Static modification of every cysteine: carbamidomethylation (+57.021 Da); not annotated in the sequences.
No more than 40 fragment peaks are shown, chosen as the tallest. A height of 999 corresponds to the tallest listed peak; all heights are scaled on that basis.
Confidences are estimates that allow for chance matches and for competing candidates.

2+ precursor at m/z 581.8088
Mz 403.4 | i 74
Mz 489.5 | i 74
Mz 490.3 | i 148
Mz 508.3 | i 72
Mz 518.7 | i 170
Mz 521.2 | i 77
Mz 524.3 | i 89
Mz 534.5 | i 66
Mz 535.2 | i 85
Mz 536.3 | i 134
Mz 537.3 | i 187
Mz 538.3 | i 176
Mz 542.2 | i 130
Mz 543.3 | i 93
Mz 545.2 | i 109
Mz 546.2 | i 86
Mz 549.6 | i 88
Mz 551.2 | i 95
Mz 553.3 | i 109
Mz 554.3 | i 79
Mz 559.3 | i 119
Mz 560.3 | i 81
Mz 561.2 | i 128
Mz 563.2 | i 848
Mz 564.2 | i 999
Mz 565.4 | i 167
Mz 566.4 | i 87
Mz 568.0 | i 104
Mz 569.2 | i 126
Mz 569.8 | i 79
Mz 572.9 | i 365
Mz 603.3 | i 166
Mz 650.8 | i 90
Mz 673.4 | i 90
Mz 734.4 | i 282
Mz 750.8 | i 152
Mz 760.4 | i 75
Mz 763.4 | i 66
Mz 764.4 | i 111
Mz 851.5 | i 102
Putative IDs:
* (fo)-SPVTFLSDLR [likely]
* S(fo)PVTFLSDLR [long shot]
Too few site-determining ions to place the modification firmly.
Peaks accounted for for the leading candidate:
Mz 403.4 | i 74 | id y3
Mz 489.5 | i 74 | id none
Mz 490.3 | i 148 | id y4
Mz 508.3 | i 72 | id none
Mz 518.7 | i 170 | id none
Mz 521.2 | i 77 | id none
Mz 524.3 | i 89 | id y9++
Mz 534.5 | i 66 | id none
Mz 535.2 | i 85 | id none
Mz 536.3 | i 134 | id none
Mz 537.3 | i 187 | id none
Mz 538.3 | i 176 | id none
Mz 542.2 | i 130 | id b5-H2O
Mz 543.3 | i 93 | id none
Mz 545.2 | i 109 | id none
Mz 546.2 | i 86 | id none
Mz 549.6 | i 88 | id none
Mz 551.2 | i 95 | id none
Mz 553.3 | i 109 | id none
Mz 554.3 | i 79 | id none
Mz 559.3 | i 119 | id none
Mz 560.3 | i 81 | id none
Mz 561.2 | i 128 | id none
Mz 563.2 | i 848 | id none
Mz 564.2 | i 999 | id none
Mz 565.4 | i 167 | id none
Mz 566.4 | i 87 | id none
Mz 568.0 | i 104 | id none
Mz 569.2 | i 126 | id none
Mz 569.8 | i 79 | id none
Mz 572.9 | i 365 | id prec-H2O++
Mz 603.3 | i 166 | id y5
Mz 650.8 | i 90 | id none
Mz 673.4 | i 90 | id b6
Mz 734.4 | i 282 | id none
Mz 750.8 | i 152 | id none
Mz 760.4 | i 75 | id b7
Mz 763.4 | i 66 | id none
Mz 764.4 | i 111 | id none
Mz 851.5 | i 102 | id y7

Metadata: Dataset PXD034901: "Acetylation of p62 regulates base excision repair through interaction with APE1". The sample was obtained from Homo sapiens. Cells expressing Flag-p62-K264Q lysed in NP40 buffer; Flag-M2 bead affinity purification; interacting proteins identified by LC-MS/MS on an LTQ Orbitrap Elite. The sample: material: cells; genotype: Flag-p62 K264Q (acetylation-mimic) expression; treatment: pull-down bait Flag-p62-K264Q; extract: Flag-M2 affinity purification. Peptides were generated by digestion with trypsin. MS2 spectra: CID, acquired on LTQ Orbitrap Elite. Fragment m/z values are accurate only to about 0.5.